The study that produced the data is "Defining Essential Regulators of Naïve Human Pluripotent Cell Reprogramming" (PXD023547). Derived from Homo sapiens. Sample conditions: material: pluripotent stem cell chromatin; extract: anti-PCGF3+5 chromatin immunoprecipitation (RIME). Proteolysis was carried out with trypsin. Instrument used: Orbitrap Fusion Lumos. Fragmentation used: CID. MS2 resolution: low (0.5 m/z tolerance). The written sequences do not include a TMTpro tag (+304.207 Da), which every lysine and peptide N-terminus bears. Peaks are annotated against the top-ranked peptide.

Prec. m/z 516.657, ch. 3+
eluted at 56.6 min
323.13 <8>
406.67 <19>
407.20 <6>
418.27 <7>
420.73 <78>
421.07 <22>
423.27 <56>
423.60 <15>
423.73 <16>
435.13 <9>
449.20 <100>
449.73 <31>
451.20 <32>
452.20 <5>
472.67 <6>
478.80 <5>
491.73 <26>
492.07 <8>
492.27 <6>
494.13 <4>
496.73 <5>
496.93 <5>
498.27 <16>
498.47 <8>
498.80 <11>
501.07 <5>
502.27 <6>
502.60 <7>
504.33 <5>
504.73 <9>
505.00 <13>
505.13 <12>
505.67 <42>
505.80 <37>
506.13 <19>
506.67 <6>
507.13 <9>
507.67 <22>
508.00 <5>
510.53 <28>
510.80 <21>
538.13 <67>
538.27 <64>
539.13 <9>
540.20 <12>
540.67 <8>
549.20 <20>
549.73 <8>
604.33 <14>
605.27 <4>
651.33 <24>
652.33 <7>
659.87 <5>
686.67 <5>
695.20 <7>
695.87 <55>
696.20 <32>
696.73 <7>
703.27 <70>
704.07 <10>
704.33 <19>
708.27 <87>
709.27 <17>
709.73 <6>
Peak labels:
ion	m/z
y1 +K	451.20
y2 +S	538.13
y3 +L	651.33
y4 +G	708.27
y5++ +H	423.27
y6++ +V	472.67
b1 +L	418.27
b2 +W	604.33
b3 +V	703.27
b4++ +H	420.73
b5++ +G	449.20
b6++ +L	505.67
b7++ +S	549.20
precursor-H2O+++	510.53
y1 isotope	452.20
b2 isotope	605.27
y3 isotope	652.33
b3 isotope	704.07
y4 isotope	709.27
Candidates:
#1 LWVHGLSK - 0.99
Calculated monoisotopic mass: 1546.9481 Da; Neutral mass: 1546.949 Da; Order not fixed by the main ion series: none